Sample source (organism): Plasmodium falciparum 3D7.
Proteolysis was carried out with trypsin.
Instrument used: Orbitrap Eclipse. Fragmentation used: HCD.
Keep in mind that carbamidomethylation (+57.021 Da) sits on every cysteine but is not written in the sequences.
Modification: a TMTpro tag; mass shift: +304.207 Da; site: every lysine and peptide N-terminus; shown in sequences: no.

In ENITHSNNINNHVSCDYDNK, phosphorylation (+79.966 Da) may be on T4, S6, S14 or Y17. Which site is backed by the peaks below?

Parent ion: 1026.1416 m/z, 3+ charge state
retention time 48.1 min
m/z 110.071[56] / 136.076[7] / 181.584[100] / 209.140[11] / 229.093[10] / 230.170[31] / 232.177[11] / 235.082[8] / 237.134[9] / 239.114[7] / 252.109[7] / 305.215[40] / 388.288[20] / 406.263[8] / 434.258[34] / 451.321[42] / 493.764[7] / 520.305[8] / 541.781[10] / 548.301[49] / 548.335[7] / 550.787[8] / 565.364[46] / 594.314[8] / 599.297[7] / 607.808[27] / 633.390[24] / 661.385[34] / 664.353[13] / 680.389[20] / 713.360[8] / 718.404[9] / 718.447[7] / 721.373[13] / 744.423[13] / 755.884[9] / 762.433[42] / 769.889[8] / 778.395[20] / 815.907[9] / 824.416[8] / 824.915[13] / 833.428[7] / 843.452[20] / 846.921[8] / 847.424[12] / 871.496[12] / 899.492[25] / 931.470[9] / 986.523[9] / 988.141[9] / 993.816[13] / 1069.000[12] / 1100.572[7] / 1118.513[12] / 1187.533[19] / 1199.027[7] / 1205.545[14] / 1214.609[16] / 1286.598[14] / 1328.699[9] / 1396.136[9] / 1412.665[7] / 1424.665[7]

When tested against y4 at 843.452 and y6 at 1118.513, the placement at S14 holds and the placement at Y17 does not. Agreement with b8++ at 607.808, b11++ at 778.395 and b8 at 1214.609 is found for S14 but not for S6. S14 fits b8++ at 607.808, b4 at 762.433 and b5 at 899.492; the alternative, T4, fails to. So it is S14: ENITHSNNINNHVS[+79.9663]CDYDNK.

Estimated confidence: 99%
Fragment assignments:
110.071,Imm-H
136.076,Imm-Y
209.140,int. HV-CO
229.093,int. NN
237.134,int. HV
239.114,int. TH
252.109,int. NH
305.215,cleaved tag
406.263,a1
434.258,b1
451.321,y1
493.764,b6++
520.305,a2
541.781,b7-H2O++
548.301,b2
548.335,y2-NH3
550.787,b7++
565.364,y2
599.297,b8-NH3++
607.808,b8++
633.390,a3
661.385,b3
664.353,b9++
680.389,y3
721.373,b10++
744.423,b4-H2O
762.433,b4
778.395,b11++
843.452,y4
846.921,b12++
847.424,b12++ isotope
871.496,a5
899.492,b5
986.523,b6
1100.572,b7
1118.513,y6
1187.533,y7-H3PO4
1199.027,b17++
1214.609,b8
1286.598,y8-H3PO4